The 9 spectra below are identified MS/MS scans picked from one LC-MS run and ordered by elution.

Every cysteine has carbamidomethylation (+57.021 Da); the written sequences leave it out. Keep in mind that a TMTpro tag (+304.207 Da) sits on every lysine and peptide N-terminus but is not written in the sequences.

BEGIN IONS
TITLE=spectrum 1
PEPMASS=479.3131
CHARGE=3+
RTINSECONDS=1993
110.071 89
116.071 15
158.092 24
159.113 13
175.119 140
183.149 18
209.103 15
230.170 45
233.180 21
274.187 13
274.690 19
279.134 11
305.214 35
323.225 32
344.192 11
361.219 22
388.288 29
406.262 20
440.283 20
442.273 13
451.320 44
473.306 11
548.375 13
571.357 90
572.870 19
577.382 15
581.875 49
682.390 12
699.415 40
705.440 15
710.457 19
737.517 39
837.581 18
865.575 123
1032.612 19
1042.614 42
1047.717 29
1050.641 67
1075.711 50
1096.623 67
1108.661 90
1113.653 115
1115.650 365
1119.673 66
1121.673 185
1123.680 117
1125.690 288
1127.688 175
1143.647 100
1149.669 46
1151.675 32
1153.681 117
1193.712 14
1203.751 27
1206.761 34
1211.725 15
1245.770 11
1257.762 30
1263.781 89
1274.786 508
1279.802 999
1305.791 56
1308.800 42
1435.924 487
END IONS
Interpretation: KQPISVR
Conf.: 90%
Alternatives: nothing close
Modifications: only the fixed ones; Backbone bonds with an ion: 5 of 6
What each peak is: y1-NH3 at 158.092 | y1 at 175.119 | y2 at 274.187 | cleaved tag at 305.214 | y3-NH3 at 344.192 | y3 at 361.219 | precursor-H2O³⁺ at 473.306 | y5 at 571.357 | b5-H2O²⁺ at 572.870 | b5²⁺ at 581.875 | y6-NH3 at 682.390 | y6 at 699.415 | b1 at 737.517 | a2 at 837.581 | b2 at 865.575 | a4 at 1047.717 | b4 at 1075.711 | precursor at 1435.924

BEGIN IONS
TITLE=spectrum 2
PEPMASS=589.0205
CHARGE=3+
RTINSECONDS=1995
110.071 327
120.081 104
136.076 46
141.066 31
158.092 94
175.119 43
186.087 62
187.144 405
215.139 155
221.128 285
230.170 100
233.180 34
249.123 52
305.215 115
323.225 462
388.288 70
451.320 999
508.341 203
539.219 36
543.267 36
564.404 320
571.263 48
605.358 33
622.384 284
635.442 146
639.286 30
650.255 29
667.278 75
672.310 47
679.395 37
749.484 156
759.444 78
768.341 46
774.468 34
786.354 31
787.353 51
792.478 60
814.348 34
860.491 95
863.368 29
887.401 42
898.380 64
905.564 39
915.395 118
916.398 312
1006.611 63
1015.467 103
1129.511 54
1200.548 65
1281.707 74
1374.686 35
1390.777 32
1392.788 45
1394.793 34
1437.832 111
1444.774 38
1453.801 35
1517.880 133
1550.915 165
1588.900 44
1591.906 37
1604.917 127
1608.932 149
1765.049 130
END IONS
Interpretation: TILSSVTHNGK
Conf.: 99%
Alternatives: nothing close
Modifications: only the fixed ones; Backbone bonds with an ion: 5 of 10
What each peak is: Imm-H at 110.071 | cleaved tag at 305.215 | y1 at 451.320 | y2 at 508.341 | y3-NH3 at 605.358 | y3 at 622.384 | y4 at 759.444 | y5 at 860.491 | b6 at 905.564 | b7 at 1006.611 | precursor at 1765.049

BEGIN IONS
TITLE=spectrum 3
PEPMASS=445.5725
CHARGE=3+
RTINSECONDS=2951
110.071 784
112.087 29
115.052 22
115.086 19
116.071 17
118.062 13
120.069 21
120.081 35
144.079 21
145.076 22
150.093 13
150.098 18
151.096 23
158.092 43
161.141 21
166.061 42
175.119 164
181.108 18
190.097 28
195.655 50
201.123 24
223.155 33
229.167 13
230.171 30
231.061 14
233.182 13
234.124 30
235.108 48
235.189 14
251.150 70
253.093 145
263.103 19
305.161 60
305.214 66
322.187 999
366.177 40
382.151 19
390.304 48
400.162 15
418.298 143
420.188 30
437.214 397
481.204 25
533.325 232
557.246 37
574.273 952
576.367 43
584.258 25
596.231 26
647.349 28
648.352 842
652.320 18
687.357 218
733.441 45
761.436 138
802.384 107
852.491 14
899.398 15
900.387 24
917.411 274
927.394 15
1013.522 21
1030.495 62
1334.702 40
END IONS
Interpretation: IDDLHDFR
Conf.: 99%
Alternatives: nothing close
Modifications: only the fixed ones; Backbone bonds with an ion: 7 of 7; Organism: Rattus norvegicus
What each peak is: Imm-H at 110.071 | Imm-R-NH3 at 112.087 | Imm-F at 120.081 | y1-NH3 at 158.092 | y1 at 175.119 | int LH-CO at 223.155 | int DD at 231.061 | int DF-CO at 235.108 | int LH at 251.150 | int HD at 253.093 | int DF at 263.103 | y2-NH3 at 305.161 | cleaved tag at 305.214 | y2 at 322.187 | int DLH at 366.177 | a1 at 390.304 | int HDF at 400.162 | b1 at 418.298 | y3-NH3 at 420.188 | y3 at 437.214 | int DDLH at 481.204 | b2 at 533.325 | y4-NH3 at 557.246 | y4 at 574.273 | b3 at 648.352 | y5 at 687.357 | a4 at 733.441 | b4 at 761.436 | y6 at 802.384 | y7-H2O at 899.398 | y7-NH3 at 900.387 | y7 at 917.411 | b6 at 1013.522 | precursor at 1334.702

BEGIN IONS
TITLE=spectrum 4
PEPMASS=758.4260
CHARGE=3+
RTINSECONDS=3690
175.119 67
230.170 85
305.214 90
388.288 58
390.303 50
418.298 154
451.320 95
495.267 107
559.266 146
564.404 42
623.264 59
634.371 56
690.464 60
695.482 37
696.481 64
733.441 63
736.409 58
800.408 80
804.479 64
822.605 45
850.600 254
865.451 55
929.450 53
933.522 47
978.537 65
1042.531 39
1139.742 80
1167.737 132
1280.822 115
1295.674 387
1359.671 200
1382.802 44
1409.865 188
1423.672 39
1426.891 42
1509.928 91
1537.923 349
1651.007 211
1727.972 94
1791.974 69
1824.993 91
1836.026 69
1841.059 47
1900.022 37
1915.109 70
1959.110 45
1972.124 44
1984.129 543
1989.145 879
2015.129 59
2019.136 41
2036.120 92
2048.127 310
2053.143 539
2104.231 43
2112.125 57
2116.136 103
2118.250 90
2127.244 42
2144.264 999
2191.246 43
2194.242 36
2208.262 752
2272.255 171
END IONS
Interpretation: LKPGYLEQLPGM[Oxidation]M[Oxidation]R
Conf.: 98%
Alternatives: nothing close
Modifications: oxidation on M12 and oxidation on M13; Backbone bonds with an ion: 8 of 13
What each peak is: y1 at 175.119 | cleaved tag at 305.214 | a1 at 390.303 | b1 at 418.298 | y5-CH4SO at 559.266 | y5 at 623.264 | y7-CH4SO at 800.408 | a2 at 822.605 | b2 at 850.600 | y8-CH4SO at 929.450 | y9-CH4SO at 1042.531 | a5 at 1139.742 | b5 at 1167.737 | b6 at 1280.822 | y12-CH4SO at 1359.671 | b7 at 1409.865 | y12 at 1423.672 | a8 at 1509.928 | b8 at 1537.923 | b9 at 1651.007 | y13-CH4SO at 1791.974

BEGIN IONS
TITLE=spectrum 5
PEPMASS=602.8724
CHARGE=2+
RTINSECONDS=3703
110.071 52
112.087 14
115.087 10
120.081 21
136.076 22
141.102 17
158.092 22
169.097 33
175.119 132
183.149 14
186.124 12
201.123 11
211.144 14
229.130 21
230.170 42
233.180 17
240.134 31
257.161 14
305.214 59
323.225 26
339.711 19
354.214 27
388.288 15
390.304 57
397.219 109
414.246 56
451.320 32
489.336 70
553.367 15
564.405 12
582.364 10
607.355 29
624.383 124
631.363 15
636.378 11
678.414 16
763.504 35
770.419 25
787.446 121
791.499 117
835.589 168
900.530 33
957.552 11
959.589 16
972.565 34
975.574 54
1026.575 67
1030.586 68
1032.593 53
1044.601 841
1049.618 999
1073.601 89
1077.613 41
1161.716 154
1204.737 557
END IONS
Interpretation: LYPLPAAR
Conf.: 99%
Alternatives: nothing close
Modifications: only the fixed ones; Backbone bonds with an ion: 6 of 7
What each peak is: Imm-R-NH3 at 112.087 | Imm-Y at 136.076 | y1-NH3 at 158.092 | y1 at 175.119 | y2-NH3 at 229.130 | cleaved tag at 305.214 | a1 at 390.304 | y4-NH3 at 397.219 | y4 at 414.246 | a2 at 553.367 | y6-NH3 at 607.355 | y6 at 624.383 | b3 at 678.414 | a4 at 763.504 | y7-NH3 at 770.419 | y7 at 787.446 | b4 at 791.499 | b6 at 959.589 | precursor at 1204.737

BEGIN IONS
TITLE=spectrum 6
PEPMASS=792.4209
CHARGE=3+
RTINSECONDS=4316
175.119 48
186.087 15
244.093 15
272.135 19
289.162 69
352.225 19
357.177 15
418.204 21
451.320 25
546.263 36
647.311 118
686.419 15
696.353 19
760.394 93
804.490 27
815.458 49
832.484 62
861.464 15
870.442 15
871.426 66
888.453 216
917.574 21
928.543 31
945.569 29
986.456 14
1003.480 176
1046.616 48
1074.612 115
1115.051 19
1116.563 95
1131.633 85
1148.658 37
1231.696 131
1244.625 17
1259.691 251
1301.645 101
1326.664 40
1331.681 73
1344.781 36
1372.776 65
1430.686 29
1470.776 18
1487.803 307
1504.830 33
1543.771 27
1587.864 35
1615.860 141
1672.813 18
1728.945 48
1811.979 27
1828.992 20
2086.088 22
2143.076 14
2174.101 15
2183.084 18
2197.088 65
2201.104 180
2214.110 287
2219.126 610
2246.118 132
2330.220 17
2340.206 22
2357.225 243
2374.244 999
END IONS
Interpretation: RIEELEGQLDQLTQENR
Conf.: 99%
Alternatives: nothing close
Modifications: only the fixed ones; Backbone bonds with an ion: 14 of 16; Organism: Rattus norvegicus
What each peak is: y1 at 175.119 | int GQ at 186.087 | int DQ at 244.093 | y2-NH3 at 272.135 | y2 at 289.162 | b3²⁺ at 352.225 | int QLD at 357.177 | y3 at 418.204 | y4 at 546.263 | y5 at 647.311 | b3-NH3 at 686.419 | y6 at 760.394 | a4 at 804.490 | b4-NH3 at 815.458 | b4 at 832.484 | y7-H2O at 870.442 | y7-NH3 at 871.426 | y7 at 888.453 | a5 at 917.574 | b5-NH3 at 928.543 | b5 at 945.569 | y8-NH3 at 986.456 | y8 at 1003.480 | a6 at 1046.616 | b6 at 1074.612 | y9 at 1116.563 | b7 at 1131.633 | a8 at 1231.696 | y10 at 1244.625 | b8 at 1259.691 | y11 at 1301.645 | a9 at 1344.781 | b9 at 1372.776 | y12 at 1430.686 | b10-NH3 at 1470.776 | b10 at 1487.803 | y13 at 1543.771 | a11 at 1587.864 | b11 at 1615.860 | y14 at 1672.813 | b12 at 1728.945 | b13-H2O at 1811.979

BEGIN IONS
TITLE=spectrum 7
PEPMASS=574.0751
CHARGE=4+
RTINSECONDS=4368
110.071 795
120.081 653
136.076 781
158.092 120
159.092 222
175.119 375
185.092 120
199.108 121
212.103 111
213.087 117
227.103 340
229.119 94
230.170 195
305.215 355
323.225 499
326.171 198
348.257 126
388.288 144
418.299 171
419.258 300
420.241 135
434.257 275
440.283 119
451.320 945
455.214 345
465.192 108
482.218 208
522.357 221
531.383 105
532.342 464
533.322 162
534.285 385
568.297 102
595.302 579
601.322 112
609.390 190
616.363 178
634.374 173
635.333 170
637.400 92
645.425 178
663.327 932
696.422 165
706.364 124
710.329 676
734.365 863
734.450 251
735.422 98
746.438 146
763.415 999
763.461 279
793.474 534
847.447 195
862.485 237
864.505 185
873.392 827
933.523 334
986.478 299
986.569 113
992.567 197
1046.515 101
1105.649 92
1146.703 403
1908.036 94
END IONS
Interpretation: EVTEVAPEVEIPSSAK
Conf.: 99%
Alternatives: nothing close
Modifications: only the fixed ones; Backbone bonds with an ion: 11 of 15; Organism: Rattus norvegicus
What each peak is: cleaved tag at 305.215 | int PEV at 326.171 | b1 at 434.257 | y1 at 451.320 | int PEVE at 455.214 | y2 at 522.357 | b2 at 533.322 | int PEVEI at 568.297 | y3 at 609.390 | b3-H2O at 616.363 | b3 at 634.374 | y4 at 696.422 | a4 at 735.422 | b4 at 763.415 | y5 at 793.474 | b5 at 862.485 | b6 at 933.523

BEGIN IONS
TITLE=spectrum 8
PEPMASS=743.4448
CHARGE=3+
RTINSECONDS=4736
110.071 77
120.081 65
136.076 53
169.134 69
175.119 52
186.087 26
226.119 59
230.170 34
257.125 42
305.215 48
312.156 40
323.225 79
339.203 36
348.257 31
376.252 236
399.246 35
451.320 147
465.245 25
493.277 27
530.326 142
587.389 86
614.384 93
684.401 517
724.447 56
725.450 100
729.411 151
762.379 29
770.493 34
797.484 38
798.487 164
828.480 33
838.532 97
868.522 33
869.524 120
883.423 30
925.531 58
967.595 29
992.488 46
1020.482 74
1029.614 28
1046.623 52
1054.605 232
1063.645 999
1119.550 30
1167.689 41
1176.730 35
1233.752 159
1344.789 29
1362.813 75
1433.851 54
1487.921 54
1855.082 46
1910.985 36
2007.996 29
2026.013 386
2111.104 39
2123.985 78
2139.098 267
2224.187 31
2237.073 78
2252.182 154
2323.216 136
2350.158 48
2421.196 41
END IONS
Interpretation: APGPGLAQGLPQLHSLVLR
Conf.: 90%
Alternatives: nothing close
Modifications: only the fixed ones; Backbone bonds with an ion: 8 of 18; Organism: Rattus norvegicus
What each peak is: Imm-H at 110.071 | y1 at 175.119 | int AQG at 257.125 | cleaved tag at 305.215 | int LPQ at 339.203 | a1 at 348.257 | b1 at 376.252 | int PGPGLA at 493.277 | b3 at 530.326 | y5 at 587.389 | b5 at 684.401 | y6 at 724.447 | b6 at 797.484 | b7 at 868.522

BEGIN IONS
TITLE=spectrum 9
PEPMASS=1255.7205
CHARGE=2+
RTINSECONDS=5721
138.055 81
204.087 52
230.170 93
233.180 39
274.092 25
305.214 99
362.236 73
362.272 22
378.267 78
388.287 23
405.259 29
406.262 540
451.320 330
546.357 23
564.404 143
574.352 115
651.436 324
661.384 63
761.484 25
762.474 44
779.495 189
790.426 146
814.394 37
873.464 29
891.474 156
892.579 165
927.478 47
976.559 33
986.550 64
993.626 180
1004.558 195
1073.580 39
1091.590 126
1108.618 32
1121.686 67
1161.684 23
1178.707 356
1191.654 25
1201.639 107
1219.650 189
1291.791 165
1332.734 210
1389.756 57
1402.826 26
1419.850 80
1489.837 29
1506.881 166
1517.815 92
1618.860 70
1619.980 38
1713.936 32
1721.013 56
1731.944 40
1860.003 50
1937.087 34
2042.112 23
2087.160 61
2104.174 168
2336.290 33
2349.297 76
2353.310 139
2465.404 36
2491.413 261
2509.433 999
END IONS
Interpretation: TPASETLSQLGQTLQSLK
Conf.: 99%
Alternatives: nothing close
Modifications: only the fixed ones; Backbone bonds with an ion: 16 of 17; Organism: Rattus norvegicus
What each peak is: cleaved tag at 305.214 | a1 at 378.267 | b1 at 406.262 | y1 at 451.320 | a3 at 546.357 | y2 at 564.404 | b3 at 574.352 | y3 at 651.436 | b4 at 661.384 | y4-H2O at 761.484 | y4-NH3 at 762.474 | y4 at 779.495 | b5 at 790.426 | b6-H2O at 873.464 | b6 at 891.474 | y5 at 892.579 | a7 at 976.559 | b7-H2O at 986.550 | y6 at 993.626 | b7 at 1004.558 | b8-H2O at 1073.580 | b8 at 1091.590 | y7 at 1121.686 | y8-NH3 at 1161.684 | y8 at 1178.707 | a9 at 1191.654 | b9-H2O at 1201.639 | b9 at 1219.650 | y9 at 1291.791 | b10 at 1332.734 | b11 at 1389.756 | y10-NH3 at 1402.826 | y10 at 1419.850 | y11 at 1506.881 | b12 at 1517.815 | b13 at 1618.860 | b14-H2O at 1713.936 | y13 at 1721.013 | b14 at 1731.944 | b15 at 1860.003 | y15 at 1937.087 | b17-H2O at 2042.112 | y17-H2O at 2087.160

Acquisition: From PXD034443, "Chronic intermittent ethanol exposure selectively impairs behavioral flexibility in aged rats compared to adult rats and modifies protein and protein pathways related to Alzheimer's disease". Source species: Rattus norvegicus. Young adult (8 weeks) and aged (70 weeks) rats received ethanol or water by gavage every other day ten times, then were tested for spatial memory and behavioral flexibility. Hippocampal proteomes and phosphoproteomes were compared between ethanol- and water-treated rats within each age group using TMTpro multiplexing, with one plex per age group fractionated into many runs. Experimental condition: material: hippocampus; time: young adult (8 weeks old at start); tmt mix: ethanol gavage and water gavage rats; fraction: 16. Digestion of the proteins employed trypsin. Source instrument: Q Exactive HF.